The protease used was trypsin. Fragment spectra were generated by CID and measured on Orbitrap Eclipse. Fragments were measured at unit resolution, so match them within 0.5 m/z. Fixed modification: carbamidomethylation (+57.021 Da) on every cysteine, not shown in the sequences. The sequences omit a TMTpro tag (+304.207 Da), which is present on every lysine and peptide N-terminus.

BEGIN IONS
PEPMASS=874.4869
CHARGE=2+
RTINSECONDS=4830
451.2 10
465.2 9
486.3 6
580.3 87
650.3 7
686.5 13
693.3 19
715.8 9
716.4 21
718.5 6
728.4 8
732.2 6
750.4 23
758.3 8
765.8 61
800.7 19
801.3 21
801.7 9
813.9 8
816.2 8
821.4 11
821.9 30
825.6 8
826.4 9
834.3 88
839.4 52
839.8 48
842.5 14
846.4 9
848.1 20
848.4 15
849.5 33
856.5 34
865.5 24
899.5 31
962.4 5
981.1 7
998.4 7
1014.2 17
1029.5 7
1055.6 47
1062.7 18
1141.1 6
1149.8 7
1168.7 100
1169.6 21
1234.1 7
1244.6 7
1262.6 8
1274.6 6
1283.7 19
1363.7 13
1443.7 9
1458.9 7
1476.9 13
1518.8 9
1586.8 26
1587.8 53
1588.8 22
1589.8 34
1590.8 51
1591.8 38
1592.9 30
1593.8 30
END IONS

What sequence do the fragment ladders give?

The 2+ precursor ion, m/z 874.4869, has neutral mass 1746.959 Da.

Starting from water plus a proton (19.018), the y series reads from the C-terminus:
y ion 486.3: +467.3 = a stretch that the mass alone does not identify
y ion 686.5: +200.2 = possibly A + E, or L/I + S, or T + V
y ion 842.5: +156.0 = possibly R, or G + V
y ion 899.5: +57.0 = G
y ion 1055.6: +156.1 = possibly R, or G + V
y ion 1168.7: +113.1 = L/I
y ion 1283.7: +115.0 = D
From the end of the y ladder to the whole peptide (MH+): 464.3 = C(+57.02) with the terminal +304.21

The b ladder begins at 1.007 (a proton) and is read from the N-terminus:
b1 465.2: +464.2 = C(+57.02) with the terminal +304.21
b2 580.3: +115.1 = D
b3 693.3: +113.0 = L/I
b4 750.4: +57.1 = G
b5 849.5: +99.1 = V
b ion 1062.7: +213.2 = possibly G + R, or N + V
b ion 1149.8: +87.1 = S
b ion 1262.6: +112.8 = L/I
b ion 1363.7: +101.1 = T
b ion 1476.9: +113.2 = L/I
Remainder from the last b ion to MH+ minus water: 253.1 = possibly P + R

What the steps support is CDLGVG[gap 156.0]SLTL[gap 253.1]; they leave the rest open. Each L may be isoleucine.

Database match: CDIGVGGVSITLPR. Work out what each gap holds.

156.0 = GV (calculated 156.090)
253.1 = PR (calculated 253.154)
Its calculated mass is 1746.962 Da, and the precursor gives 1746.959.

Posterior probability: 99%
Interpreted peaks: y12 = 1168.7 | b2 = 580.3 | y11 = 1055.6 | b5 = 849.5 | y9 = 899.5 | prec-H2O^2 = 865.5 | b4 = 750.4 | y12 isotope = 1169.6 | y13 = 1283.7 | b3 = 693.3 | b8 = 1062.7 | y8 = 842.5 | y6 = 686.5 | b11 = 1363.7 | b12 = 1476.9 | a5 = 821.4 | b1 = 465.2 | b10 = 1262.6 | b12-H2O = 1458.9 | b10-H2O = 1244.6 | b9 = 1149.8 | y4 = 486.3 | b4-H2O = 732.2